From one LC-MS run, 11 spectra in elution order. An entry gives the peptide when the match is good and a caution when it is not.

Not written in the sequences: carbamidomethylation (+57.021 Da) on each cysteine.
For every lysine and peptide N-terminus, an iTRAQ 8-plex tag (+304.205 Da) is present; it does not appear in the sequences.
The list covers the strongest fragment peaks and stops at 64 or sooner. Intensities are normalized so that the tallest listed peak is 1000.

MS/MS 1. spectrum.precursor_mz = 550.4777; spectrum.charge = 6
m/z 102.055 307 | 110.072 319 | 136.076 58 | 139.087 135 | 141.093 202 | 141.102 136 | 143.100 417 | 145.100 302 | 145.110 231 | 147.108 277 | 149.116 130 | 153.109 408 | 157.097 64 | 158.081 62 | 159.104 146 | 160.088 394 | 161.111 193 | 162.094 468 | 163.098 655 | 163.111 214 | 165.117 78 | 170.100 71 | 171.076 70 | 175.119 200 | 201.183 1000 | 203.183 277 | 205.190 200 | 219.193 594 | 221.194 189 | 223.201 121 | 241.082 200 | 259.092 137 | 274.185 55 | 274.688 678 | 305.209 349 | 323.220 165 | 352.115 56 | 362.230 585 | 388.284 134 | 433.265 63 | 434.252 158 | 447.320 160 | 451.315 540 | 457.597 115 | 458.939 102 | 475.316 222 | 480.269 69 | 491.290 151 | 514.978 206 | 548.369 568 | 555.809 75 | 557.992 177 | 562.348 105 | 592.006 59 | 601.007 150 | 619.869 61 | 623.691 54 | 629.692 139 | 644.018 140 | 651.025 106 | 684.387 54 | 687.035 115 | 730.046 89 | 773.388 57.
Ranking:
1. EDKEKEEEEEEKPK isolated at M+1 [99%]
Order not shown by the fragments: D2-K3, E11-K12
Matched peaks: y2++ at 274.688 | y2+ at 548.369 | y1+ at 451.315 | cleaved tag at 305.209 | imm. E at 102.055 | b5+++ at 514.978 | b6+++ at 557.992 | b1+ at 434.252 | b3++ at 491.290 | b7+++ at 601.007 | b8+++ at 644.018 | b9+++ at 687.035 | b10+++ at 730.046 | b4++ at 555.809

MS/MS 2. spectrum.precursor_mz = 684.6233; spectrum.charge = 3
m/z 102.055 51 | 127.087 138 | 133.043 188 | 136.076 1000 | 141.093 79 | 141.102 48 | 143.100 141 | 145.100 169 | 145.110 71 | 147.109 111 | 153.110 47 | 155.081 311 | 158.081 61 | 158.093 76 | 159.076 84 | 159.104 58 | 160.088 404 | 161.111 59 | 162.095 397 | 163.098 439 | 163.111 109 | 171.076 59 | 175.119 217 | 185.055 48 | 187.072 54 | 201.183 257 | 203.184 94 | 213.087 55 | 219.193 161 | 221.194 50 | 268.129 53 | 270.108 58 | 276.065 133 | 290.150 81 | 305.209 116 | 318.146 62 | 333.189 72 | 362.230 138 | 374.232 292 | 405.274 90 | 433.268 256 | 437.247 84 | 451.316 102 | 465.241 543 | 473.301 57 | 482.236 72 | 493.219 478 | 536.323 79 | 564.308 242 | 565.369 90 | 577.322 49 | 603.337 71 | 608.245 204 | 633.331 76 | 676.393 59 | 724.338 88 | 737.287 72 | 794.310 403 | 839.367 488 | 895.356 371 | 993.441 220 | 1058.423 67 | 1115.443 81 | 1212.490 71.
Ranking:
1. CVCDPGYTGEDCGTR isolated at M+1 [99%]
Order not shown by the fragments: G13-T14
Matched peaks: imm. Y at 136.076 | b1+ at 465.241 | b4+ at 839.367 | y4+ at 493.219 | y7+ at 794.310 | y8+ at 895.356 | internal PG at 155.081 | b2+ at 564.308 | b6+ at 993.441 | y1+ at 175.119 | y5+ at 608.245 | imm. C(cam) at 133.043 | internal PG-CO at 127.087 | internal CD at 276.065 | b3+ at 724.338 | internal TG at 159.076 | a1+ at 437.247 | y10+ at 1115.443 | a2+ at 536.323 | y1-NH3+ at 158.093 | y3+ at 333.189 | y6+ at 737.287 | y11+ at 1212.490 | y9+ at 1058.423 | internal PGY at 318.146 | internal DPG at 270.108 | internal DP at 213.087 | internal GE at 187.072 | imm. E at 102.055

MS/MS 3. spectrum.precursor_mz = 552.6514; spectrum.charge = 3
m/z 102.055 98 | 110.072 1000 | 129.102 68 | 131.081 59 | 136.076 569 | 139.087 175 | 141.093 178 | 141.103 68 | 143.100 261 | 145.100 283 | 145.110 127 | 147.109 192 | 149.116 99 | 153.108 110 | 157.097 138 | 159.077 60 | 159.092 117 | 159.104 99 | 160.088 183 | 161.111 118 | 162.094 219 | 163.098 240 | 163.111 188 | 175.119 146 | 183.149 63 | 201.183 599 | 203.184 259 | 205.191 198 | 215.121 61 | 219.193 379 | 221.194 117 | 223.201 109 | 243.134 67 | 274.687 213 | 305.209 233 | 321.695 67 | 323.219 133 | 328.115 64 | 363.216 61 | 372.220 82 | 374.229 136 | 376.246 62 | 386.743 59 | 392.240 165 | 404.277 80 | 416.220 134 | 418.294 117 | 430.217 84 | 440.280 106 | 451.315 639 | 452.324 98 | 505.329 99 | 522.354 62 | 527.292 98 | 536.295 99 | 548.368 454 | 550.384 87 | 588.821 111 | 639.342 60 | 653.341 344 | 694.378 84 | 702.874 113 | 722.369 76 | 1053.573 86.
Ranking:
1. SSGWHFVVK isolated at M+1 [70%]
2. SLCGARANAK [10%]
Matched peaks (first sequence): imm. H at 110.072 | y1+ at 451.315 | cleaved tag at 305.209 | b1+ at 392.240 | imm. W at 159.092 | b3+ at 536.295 | y2+ at 550.384 | a4+ at 694.378 | b5++ at 430.217 | b4+ at 722.369

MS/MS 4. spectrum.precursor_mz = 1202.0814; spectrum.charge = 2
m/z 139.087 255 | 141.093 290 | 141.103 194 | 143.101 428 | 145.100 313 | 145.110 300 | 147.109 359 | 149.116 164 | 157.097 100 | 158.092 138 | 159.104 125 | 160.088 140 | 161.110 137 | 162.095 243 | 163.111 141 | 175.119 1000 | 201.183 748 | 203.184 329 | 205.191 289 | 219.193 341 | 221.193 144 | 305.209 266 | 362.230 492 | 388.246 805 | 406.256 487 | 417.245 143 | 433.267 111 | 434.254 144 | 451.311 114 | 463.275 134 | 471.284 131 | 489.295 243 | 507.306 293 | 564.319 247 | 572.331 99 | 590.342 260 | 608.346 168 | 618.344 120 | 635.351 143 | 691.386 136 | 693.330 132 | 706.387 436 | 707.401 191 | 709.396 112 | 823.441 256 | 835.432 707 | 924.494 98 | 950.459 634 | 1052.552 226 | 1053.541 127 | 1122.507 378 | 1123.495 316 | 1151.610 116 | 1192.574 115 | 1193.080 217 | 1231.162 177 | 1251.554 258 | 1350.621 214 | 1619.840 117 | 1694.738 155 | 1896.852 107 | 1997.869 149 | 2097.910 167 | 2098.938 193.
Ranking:
1. TTTTNTQVEGDDEAAFLER isolated at M+1 [95%]
Order not shown by the fragments: G10-D11, L17-E18
Matched peaks: y1+ at 175.119 | y7+ at 835.432 | y8+ at 950.459 | b1+ at 406.256 | y6+ at 706.387 | y10+ at 1122.507 | b2+ at 507.306 | b3-H2O+ at 590.342 | y11+ at 1251.554 | b5+ at 823.441 | y4+ at 564.319 | b2-H2O+ at 489.295 | b7+ at 1052.552 | prec-NH3++ at 1193.080 | y12+ at 1350.621 | b3+ at 608.346 | y3+ at 417.245 | y5+ at 635.351 | y1-NH3+ at 158.092 | b4-H2O+ at 691.386 | b8+ at 1151.610 | prec-H2O++ at 1192.574 | b4+ at 709.396 | b6+ at 924.494

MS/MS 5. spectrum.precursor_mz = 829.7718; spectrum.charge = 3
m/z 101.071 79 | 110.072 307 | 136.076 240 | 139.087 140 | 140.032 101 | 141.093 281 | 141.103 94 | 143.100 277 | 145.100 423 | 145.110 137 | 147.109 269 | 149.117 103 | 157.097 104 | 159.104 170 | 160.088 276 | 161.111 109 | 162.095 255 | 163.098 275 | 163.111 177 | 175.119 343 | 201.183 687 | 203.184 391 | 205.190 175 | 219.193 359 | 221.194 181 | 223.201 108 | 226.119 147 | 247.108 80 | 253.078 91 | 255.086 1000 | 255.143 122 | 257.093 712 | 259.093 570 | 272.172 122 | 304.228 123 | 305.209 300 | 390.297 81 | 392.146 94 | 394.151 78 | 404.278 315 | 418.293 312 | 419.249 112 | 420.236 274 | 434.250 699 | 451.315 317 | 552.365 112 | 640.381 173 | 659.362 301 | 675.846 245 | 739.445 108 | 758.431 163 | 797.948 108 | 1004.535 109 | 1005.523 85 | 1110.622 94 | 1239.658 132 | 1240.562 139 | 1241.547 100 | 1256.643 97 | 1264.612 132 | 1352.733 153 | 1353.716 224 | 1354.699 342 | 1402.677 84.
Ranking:
1. EPQVYTLPPSQEEMTK isolated at M+2 [70%]
Matched peaks: b1+ at 434.250 | y1+ at 451.315 | b3+ at 659.362 | cleaved tag at 305.209 | y9++ at 675.846 | imm. Y at 136.076 | b4+ at 758.431 | y2+ at 552.365 | b6-H2O+ at 1004.535 | b6-NH3+ at 1005.523 | imm. Q at 101.071

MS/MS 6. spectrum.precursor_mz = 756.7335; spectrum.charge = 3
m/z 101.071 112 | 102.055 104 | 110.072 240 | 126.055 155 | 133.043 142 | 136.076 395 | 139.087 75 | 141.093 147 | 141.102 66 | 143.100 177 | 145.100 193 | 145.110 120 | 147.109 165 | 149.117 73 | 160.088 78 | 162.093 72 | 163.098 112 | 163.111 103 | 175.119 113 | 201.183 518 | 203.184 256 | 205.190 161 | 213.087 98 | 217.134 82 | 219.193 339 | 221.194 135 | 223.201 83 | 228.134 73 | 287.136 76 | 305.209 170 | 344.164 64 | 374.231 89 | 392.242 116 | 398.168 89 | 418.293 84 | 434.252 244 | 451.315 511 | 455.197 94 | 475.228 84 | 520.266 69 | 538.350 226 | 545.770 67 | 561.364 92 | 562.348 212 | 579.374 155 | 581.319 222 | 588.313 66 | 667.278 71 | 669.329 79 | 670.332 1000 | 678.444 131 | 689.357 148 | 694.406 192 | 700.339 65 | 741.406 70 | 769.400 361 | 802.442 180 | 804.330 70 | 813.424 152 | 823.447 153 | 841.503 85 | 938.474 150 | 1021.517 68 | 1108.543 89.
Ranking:
1. EFLEDTCVQYVQK isolated at M+1 [99%]
Order not shown by the fragments: T6-Q9
Matched peaks: y1+ at 451.315 | imm. Y at 136.076 | b1+ at 434.252 | b2+ at 581.319 | y2-NH3+ at 562.348 | b3+ at 694.406 | cleaved tag at 305.209 | y2+ at 579.374 | b4+ at 823.447 | b5+ at 938.474 | imm. C(cam) at 133.043 | y3+ at 678.444 | imm. Q at 101.071 | imm. E at 102.055 | y2-H2O+ at 561.364 | y4+ at 841.503 | b6-H2O+ at 1021.517

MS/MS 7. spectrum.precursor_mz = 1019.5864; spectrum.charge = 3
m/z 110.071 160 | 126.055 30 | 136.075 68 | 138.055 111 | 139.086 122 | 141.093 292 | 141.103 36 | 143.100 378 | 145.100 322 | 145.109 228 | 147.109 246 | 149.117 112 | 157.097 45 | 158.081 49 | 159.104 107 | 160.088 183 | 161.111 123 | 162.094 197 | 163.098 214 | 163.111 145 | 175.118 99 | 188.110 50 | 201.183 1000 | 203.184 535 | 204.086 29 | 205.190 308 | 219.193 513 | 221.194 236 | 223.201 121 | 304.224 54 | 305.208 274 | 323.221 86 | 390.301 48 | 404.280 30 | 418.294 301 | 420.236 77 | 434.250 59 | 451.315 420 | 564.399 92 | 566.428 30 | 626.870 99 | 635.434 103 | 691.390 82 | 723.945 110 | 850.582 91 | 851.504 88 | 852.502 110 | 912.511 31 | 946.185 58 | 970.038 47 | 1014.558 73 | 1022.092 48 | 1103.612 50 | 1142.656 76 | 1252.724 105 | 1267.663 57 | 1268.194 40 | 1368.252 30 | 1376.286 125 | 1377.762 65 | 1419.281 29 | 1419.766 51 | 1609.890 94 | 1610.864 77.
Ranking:
1. LKGTEDELDKYSEALK isolated at M+1 [99%]
Order not shown by the fragments: G3-D6, L8-D9, S12-E13
Matched peaks: y1+ at 451.315 | b1+ at 418.294 | cleaved tag at 305.208 | y5+ M+1 at 852.502 | y7++ at 723.945 | b6+ at 1252.724 | y3+ at 635.434 | b6++ at 626.870 | b9+ at 1609.890 | y2+ at 564.399 | b2+ at 850.582 | y5+ at 851.504 | b7++ at 691.390 | y6+ at 1014.558 | imm. Y at 136.075 | a1+ at 390.301

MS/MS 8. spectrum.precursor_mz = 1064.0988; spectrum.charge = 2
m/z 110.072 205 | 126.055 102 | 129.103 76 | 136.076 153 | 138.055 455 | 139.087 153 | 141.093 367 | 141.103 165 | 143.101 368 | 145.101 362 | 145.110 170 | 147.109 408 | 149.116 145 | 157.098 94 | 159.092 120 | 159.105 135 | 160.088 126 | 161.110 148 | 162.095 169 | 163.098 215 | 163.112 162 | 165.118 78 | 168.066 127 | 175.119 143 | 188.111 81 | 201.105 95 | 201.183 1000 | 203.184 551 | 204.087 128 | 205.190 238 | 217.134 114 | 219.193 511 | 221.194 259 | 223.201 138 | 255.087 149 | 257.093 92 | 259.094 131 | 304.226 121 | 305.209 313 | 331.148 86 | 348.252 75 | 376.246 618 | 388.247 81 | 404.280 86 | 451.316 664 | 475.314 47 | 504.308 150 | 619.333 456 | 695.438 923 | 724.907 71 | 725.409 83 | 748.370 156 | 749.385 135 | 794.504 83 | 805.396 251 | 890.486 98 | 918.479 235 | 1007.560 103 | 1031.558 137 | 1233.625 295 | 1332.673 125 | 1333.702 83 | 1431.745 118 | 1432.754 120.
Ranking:
1. AQDEGLLSDVVPFK isolated at M+1 [99%]
Order not shown by the fragments: S8-D9, P12-F13
Matched peaks: y3+ at 695.438 | y1+ at 451.316 | b1+ at 376.246 | b3+ at 619.333 | cleaved tag at 305.209 | b9+ at 1233.625 | b5+ at 805.396 | b6+ at 918.479 | b4+ at 748.370 | b2+ at 504.308 | b7+ at 1031.558 | b10+ at 1332.673 | b11+ M+1 at 1432.754 | b11+ at 1431.745 | a6+ at 890.486 | y4+ at 794.504 | a1+ at 348.252

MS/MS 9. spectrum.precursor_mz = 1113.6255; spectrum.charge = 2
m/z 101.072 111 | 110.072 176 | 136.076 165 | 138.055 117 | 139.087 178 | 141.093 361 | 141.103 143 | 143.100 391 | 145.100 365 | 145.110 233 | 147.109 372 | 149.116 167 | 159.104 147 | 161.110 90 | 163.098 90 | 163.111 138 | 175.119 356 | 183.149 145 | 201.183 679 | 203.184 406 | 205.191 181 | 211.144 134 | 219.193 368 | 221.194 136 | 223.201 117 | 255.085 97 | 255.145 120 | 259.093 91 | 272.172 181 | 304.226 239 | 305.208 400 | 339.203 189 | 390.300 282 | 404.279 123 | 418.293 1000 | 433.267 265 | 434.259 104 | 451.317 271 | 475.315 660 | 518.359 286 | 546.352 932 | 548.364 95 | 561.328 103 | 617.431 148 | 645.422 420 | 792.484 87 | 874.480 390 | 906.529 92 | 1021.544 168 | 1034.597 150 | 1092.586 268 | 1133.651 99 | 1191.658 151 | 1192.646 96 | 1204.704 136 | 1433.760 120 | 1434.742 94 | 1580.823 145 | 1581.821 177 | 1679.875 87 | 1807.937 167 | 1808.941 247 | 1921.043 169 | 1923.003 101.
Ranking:
1. LGAVFNQVAFPLQYTPR isolated at M+1 [99%]
Order not shown by the fragments: P11-T15
Matched peaks: b1+ at 418.293 | b3+ at 546.352 | b2+ at 475.315 | b4+ at 645.422 | y7+ at 874.480 | y1+ at 175.119 | a3+ at 518.359 | a1+ at 390.300 | y9+ at 1092.586 | y16+ M+1 at 1808.941 | internal PLQ at 339.203 | y2+ at 272.172 | y13+ M+1 at 1581.821 | y8+ at 1021.544 | y16+ at 1807.937 | imm. Y at 136.076 | y10+ at 1191.658 | b7+ at 1034.597 | a4+ at 617.431 | internal PL-CO at 183.149 | y13+ at 1580.823 | b9+ at 1204.704 | internal PL at 211.144 | y2-NH3+ at 255.145 | y12+ at 1433.760 | imm. Q at 101.072 | b8+ at 1133.651 | b6+ at 906.529 | y14+ at 1679.875 | b5+ at 792.484

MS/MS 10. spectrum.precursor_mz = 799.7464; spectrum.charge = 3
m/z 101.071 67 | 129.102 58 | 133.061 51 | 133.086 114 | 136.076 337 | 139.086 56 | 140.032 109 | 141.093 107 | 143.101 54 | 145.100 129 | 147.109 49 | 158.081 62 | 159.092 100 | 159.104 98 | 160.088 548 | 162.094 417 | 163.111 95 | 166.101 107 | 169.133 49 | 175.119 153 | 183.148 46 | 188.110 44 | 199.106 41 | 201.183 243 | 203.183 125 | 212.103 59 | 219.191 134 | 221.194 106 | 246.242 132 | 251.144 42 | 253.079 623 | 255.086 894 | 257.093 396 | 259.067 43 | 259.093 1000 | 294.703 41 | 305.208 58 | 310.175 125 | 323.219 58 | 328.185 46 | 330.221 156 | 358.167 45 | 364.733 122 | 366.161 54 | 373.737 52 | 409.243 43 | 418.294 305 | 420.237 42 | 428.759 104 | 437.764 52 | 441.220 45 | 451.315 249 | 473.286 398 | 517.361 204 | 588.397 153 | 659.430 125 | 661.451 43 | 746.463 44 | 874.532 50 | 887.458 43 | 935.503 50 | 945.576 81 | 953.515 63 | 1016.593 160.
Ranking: unknown

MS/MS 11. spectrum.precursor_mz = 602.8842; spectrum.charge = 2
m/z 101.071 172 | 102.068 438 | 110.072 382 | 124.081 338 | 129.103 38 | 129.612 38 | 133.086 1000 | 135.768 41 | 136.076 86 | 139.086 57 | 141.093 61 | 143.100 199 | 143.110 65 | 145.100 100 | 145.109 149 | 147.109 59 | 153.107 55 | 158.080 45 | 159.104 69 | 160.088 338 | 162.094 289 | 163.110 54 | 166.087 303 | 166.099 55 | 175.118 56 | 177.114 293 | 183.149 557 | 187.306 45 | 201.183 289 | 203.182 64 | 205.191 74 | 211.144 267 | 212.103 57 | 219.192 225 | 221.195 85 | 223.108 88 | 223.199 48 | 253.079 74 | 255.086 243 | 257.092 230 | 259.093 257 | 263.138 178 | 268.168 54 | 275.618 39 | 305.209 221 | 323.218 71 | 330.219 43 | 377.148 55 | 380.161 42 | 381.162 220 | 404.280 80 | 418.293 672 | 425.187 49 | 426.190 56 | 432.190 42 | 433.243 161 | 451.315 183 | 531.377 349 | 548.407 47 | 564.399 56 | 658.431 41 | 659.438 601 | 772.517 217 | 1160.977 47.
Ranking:
1. LLQLPLGF [99%]
Order not shown by the fragments: P5-L6
Matched peaks: b1+ at 418.293 | b3+ at 659.438 | b2+ at 531.377 | y1+ at 166.087 | b4+ at 772.517 | imm. Q at 101.071 | y4+ at 433.243 | y2+ at 223.108 | internal PLG at 268.168

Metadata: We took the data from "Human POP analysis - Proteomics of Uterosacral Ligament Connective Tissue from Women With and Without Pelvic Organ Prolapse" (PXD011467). The sample derives from Homo sapiens. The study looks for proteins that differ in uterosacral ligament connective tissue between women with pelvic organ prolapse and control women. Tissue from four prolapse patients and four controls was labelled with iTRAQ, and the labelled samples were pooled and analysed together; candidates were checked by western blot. Conditions of this sample: material: uterosacral ligament connective tissue. For digestion, trypsin was used. The spectra were recorded on Q Exactive.